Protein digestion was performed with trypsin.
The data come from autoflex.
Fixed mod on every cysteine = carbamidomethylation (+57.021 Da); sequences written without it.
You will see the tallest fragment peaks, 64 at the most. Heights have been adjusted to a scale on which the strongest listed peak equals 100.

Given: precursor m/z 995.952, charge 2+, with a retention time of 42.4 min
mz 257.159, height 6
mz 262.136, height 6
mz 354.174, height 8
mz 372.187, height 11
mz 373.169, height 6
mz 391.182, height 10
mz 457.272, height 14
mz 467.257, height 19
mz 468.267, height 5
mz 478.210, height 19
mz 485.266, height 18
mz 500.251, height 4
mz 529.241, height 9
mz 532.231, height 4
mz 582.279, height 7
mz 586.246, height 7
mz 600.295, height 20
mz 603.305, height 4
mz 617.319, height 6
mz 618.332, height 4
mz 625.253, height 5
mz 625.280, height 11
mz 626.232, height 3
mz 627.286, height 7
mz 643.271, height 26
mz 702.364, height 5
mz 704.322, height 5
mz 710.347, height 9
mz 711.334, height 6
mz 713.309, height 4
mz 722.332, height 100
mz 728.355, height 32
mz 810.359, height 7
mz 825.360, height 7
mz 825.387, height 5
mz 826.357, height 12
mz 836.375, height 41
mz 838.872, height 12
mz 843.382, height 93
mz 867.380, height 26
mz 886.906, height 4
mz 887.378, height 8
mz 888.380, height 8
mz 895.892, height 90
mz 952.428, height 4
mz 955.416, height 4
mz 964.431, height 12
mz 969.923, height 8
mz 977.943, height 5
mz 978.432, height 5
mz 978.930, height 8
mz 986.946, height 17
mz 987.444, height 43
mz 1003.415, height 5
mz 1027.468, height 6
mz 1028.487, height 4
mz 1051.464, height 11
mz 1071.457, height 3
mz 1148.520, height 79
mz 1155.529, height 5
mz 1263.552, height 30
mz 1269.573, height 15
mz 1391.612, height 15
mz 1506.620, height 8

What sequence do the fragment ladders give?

The neutral mass calculated from the precursor m/z 995.952 and charge 2+ is 1989.889 Da.

We read the y series from the C-terminus, starting from water plus a proton (19.018):
y2 262.136: +243.118 = perhaps D + K, or G + W, or R + S (order unknown)
y3 391.182: +129.046 = E
y4 478.210: +87.028 = S
y5 625.280: +147.070 = F
y6 722.332: +97.052 = P
y7 836.375: +114.043 = N
y8 964.431: +128.056 = Q
y9 1051.464: +87.033 = S
y10 1148.520: +97.056 = P
y11 1263.552: +115.032 = D
y12 1391.612: +128.060 = Q
y13 1506.620: +115.008 = D
How far from the last y ion to MH+? 484.28 = an unresolved gap

b series (read from the N-terminus; start 1.007, a proton):
b 372.187: +371.180 = an unresolved gap
b 485.266: +113.079 = L/I
b 600.295: +115.029 = D
b 728.355: +128.060 = Q
b 843.382: +115.027 = D
b 1027.468: +184.086 = perhaps P + S (order unknown)
b 1155.529: +128.061 = Q
b 1269.573: +114.044 = N

Partial sequence: {371.180}LDQDPSQNPFSE{243.118}. Read L as L or I.

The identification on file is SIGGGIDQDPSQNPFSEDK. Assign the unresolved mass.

- SIGGG: calculated 371.180, observed 371.180
- DK: calculated 243.122, observed 243.118
The whole peptide comes to 1989.892 Da, against 1989.889 measured.

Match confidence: 99%
Peak identities:
ion	m/z
y2+	262.136
b5-H2O+	354.174
b5+	372.187
y3-H2O+	373.169
y3+	391.182
a6+	457.272
b6-H2O+	467.257
y4+	478.210
b6+	485.266
b7-H2O+	582.279
b7+	600.295
y5+	625.280
y6-H2O+	704.322
b8-H2O+	710.347
b8-NH3+	711.334
y6+	722.332
b8+	728.355
y14++	810.359
b9-NH3+	826.357
y7+	836.375
y15++	838.872
b9+	843.382
y16++	867.380
y17-NH3++	887.378
y17++	895.892
y18++	952.428
y8+	964.431
precursor-H2O++	986.946
precursor-NH3++	987.444
b11+	1027.468
y9+	1051.464
y10+	1148.520
b12+	1155.529
y11+	1263.552
b13+	1269.573
y12+	1391.612
y13+	1506.620